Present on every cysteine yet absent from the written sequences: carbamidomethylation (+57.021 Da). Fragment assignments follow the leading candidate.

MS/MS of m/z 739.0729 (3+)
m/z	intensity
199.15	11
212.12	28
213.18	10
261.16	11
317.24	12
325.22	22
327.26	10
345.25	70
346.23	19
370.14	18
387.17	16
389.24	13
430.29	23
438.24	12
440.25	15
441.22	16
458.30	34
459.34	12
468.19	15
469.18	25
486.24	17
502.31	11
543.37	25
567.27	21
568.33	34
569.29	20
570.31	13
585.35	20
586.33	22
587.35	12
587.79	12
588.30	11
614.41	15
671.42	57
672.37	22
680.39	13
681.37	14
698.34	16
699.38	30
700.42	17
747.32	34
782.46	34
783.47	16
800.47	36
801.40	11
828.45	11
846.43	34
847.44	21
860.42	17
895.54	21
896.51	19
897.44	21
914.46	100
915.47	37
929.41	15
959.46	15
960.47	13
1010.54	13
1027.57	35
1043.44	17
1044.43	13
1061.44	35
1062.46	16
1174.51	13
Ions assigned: 345.25 (y3 +PTK), 458.30 (y4 +L), 586.33 (y5 +Q), 699.38 (y6 +L), 846.43 (y7 +M[+15.9949]), 959.46 (y8 +L), 387.17 (b3 +QEE), 486.24 (b4 +V), 698.34 (b6 +VL), 440.25 (y4-H2O), 441.22 (y4-NH3), 370.14 (b3-NH3), 468.19 (b4-H2O), 469.18 (b4-NH3), 567.27 (b5-H2O), 680.39 (b6-H2O), 914.46 (b8-H2O), 568.33 (y5-H2O or b5-NH3), 681.37 (b6-NH3 or y6-H2O), 828.45 (y7-H2O or b7-NH3), 459.34 (y4 iso1), 700.42 (y6 iso1), 847.44 (y7 iso1), 915.47 (b8-H2O iso1)
Sequence: QEEVVLFSPNLLM[+15.9949]LQLPTK, 0.99
Mods: oxidation on M13; Theoretical neutral mass: 2214.1970 Da; Precursor mass error: -0.1 ppm; Explained intensity: 45%; Cleavages seen: 9 of 18; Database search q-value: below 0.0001; Source protein: Uncharacterized protein (Tery_3548, Q10YP0); Protein positions: 124-142; Species: Trichodesmium erythraeum; Neutral mass: 2214.197 Da; Residues the ladder does not order: Q1-E3, V5-L6, F7-L11, P17-K19

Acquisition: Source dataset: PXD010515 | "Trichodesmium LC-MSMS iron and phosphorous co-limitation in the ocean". Material from Trichodesmium erythraeum IMS101 was analysed. Sample conditions: strain: IMS101. The protease here was trypsin. MS instrument: Orbitrap Fusion. Expect fragment mass errors of up to 0.5 m/z.